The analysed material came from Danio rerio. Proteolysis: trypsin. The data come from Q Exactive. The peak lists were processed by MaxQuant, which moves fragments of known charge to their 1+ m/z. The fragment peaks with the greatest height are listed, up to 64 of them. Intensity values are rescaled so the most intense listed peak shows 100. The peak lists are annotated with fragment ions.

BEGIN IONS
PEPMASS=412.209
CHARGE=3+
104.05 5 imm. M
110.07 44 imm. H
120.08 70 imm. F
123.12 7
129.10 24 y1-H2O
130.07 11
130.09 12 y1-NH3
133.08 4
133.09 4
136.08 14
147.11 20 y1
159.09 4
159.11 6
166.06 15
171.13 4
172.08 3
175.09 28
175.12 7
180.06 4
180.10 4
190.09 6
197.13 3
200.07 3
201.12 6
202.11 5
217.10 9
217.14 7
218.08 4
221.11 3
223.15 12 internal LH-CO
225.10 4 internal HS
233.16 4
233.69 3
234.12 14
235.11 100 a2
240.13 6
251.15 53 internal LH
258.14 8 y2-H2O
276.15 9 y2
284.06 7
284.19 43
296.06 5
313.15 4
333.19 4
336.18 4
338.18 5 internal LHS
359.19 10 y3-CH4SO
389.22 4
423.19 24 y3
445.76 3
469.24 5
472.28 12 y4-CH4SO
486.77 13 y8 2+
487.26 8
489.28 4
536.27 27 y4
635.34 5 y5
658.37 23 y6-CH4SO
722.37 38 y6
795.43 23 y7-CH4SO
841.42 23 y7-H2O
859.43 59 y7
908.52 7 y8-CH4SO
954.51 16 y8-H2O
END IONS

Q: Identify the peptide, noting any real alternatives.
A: DFLHSVLM(ox)EK, very strong, 99%

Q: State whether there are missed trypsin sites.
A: No missed cleavages.